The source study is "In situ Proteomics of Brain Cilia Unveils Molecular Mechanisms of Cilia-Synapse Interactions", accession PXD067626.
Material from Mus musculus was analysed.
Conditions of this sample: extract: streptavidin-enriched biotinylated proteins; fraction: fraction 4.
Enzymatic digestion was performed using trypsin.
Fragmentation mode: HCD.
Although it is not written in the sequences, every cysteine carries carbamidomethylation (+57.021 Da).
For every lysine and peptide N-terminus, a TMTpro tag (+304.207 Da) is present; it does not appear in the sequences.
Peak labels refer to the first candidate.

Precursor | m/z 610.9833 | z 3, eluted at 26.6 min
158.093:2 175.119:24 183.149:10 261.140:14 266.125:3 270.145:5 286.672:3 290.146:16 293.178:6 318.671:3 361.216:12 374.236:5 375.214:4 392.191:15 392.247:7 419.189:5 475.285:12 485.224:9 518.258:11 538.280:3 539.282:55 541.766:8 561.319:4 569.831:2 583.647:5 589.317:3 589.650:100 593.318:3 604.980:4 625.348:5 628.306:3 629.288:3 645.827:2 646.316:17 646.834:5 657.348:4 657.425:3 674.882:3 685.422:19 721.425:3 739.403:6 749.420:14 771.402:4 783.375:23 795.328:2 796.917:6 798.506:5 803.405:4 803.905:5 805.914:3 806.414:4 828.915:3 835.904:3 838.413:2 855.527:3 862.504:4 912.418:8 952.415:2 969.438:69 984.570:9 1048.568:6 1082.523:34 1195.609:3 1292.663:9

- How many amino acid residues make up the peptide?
  13 residues in total.

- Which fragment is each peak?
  [(158.093, "y1-NH3"), (175.119, "y1"), (266.125, "internal HQ"), (290.146, "y2"), (392.191, "y6²⁺"), (392.247, "b1"), (419.189, "y3"), (475.285, "b2-CH4SO"), (485.224, "y8²⁺"), (518.258, "y4"), (539.282, "b2"), (541.766, "y9²⁺"), (589.650, "parent-CH4SO³⁺"), (593.318, "b8²⁺"), (604.980, "parent-H2O³⁺"), (628.306, "y5-H2O"), (629.288, "y5-NH3"), (646.316, "y5"), (646.834, "y11²⁺"), (657.348, "b9²⁺"), (685.422, "b4-CH4SO"), (721.425, "a4"), (749.420, "b4"), (771.402, "b11²⁺"), (783.375, "y6"), (798.506, "b5-CH4SO"), (828.915, "b12²⁺"), (855.527, "b6-CH4SO"), (862.504, "b5"), (912.418, "y7"), (952.415, "y8-NH3"), (969.438, "y8"), (984.570, "b7-CH4SO"), (1048.568, "b7"), (1082.523, "y9"), (1195.609, "y10"), (1292.663, "y11")]

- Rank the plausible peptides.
  SM(+15.99)PLIGEHQVEDR (confidence 99%)

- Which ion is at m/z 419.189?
  The ion y3 accounts for m/z 419.189: the last 3 residues (EDR), charge 1+.